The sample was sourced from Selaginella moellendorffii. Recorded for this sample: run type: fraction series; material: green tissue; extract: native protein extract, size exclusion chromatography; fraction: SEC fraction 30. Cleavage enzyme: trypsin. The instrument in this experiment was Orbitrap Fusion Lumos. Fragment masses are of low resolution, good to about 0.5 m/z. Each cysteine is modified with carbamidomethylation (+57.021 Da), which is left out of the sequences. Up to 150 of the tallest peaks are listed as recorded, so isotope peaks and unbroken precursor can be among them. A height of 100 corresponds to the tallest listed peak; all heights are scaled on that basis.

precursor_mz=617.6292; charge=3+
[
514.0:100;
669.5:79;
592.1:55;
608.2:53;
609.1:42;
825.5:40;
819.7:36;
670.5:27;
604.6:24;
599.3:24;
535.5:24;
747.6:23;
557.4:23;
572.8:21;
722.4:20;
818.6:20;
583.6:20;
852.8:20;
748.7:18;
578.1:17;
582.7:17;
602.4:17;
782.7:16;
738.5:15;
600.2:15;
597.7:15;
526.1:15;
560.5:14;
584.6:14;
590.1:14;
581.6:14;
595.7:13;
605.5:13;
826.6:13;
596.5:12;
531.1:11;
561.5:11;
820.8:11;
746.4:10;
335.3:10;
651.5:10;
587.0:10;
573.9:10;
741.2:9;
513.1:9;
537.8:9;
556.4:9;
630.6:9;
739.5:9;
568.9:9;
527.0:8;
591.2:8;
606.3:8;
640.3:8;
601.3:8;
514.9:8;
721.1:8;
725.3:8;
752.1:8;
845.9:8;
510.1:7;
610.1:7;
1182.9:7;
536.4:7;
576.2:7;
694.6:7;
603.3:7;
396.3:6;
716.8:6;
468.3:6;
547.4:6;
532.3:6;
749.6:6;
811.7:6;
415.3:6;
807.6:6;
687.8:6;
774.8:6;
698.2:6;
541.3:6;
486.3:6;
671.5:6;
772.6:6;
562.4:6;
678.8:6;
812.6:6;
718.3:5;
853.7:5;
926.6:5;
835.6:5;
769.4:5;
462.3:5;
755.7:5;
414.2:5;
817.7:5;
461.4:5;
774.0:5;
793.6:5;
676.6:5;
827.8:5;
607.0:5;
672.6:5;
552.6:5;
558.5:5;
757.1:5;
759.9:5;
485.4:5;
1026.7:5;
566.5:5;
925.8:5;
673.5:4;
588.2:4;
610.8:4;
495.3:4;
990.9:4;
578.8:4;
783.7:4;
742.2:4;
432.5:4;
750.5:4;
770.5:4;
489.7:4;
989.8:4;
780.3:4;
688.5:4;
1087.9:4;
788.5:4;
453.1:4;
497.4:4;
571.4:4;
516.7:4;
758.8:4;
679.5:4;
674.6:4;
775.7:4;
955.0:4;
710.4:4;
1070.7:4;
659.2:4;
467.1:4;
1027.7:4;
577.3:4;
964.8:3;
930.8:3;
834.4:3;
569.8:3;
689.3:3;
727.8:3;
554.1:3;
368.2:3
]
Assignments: 514.0 [y8++], 669.5 [y5+], 592.1 [b12++], 825.5 [b9+ or y14++], 670.5 [y5+ isotope], 535.5 [b11++], 557.4 [y9++], 738.5 [b8+], 335.3 [y5++], 651.5 [y5-H2O+], 739.5 [b8+ isotope], 396.3 [b5+], 1026.7 [y8+], 495.3 [b6+], 1027.7 [y8+ isotope]
Peptide candidates:
1. SGGHGVGWSPM[Oxidation]IPYSFR (0.98)
Modified residues: oxidation on M11
Formula: C84H119N23O23S
Precursor error: +4.7 ppm
Intensity explained: 26%
Protein: PsbP C-terminal domain-containing protein (SELMODRAFT_121443, D8SNQ2)
Residues: 13-29